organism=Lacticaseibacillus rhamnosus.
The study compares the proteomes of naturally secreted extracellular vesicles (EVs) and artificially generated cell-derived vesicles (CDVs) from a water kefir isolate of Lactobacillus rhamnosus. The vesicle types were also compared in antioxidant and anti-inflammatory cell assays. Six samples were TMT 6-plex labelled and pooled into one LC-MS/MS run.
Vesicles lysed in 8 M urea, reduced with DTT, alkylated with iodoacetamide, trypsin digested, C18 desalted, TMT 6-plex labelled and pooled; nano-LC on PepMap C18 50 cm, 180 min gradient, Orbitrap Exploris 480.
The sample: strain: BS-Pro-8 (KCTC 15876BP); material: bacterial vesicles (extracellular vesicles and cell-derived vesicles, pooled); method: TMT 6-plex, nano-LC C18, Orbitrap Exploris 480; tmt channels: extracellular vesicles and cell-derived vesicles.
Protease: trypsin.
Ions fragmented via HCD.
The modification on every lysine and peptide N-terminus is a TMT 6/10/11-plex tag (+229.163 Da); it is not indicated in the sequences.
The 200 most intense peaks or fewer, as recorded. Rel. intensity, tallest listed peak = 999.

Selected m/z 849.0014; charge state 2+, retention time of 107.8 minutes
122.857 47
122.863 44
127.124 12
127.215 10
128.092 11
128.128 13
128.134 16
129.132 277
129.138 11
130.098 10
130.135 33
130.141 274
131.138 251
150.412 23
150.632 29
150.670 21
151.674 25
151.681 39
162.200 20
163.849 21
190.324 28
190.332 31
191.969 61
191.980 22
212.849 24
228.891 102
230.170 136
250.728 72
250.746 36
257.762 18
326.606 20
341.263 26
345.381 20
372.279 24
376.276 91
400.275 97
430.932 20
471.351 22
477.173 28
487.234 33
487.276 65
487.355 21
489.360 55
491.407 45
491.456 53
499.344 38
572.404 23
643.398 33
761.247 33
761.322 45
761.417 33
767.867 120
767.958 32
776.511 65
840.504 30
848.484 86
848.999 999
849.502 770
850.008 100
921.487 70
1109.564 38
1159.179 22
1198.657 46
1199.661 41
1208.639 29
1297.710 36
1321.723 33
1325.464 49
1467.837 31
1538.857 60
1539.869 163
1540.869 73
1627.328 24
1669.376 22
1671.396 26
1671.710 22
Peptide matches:
1. GLVGSYN(deam)STVLK [0.99]
Precursor error: +4.1 ppm | Explained intensity: 65% | From protein: ATP synthase gamma chain (atpG, A0AAX0K471) | Location: 105-116 | Taxon: Lacticaseibacillus rhamnosus
Fragment assignments:
- reporter, 127.12
- reporter, 128.13
- reporter, 128.13
- reporter, 129.13
- reporter, 129.14
- reporter, 130.14
- reporter, 130.14
- reporter, 131.14
- whole tag, 230.17
- a2, 372.28
- y1, 376.28
- b2, 400.28
- a3, 471.35
- y2, 489.36
- b3, 499.34
- b5, 643.40
- y5, 776.51
- p^2+, 849.00
- p^2+ isotope, 849.50
- p^2+ 2nd isotope, 850.01
- b7, 921.49
- b9, 1109.56
- y9, 1198.66
- y9 isotope, 1199.66
- b10, 1208.64
- y10, 1297.71
- b11, 1321.72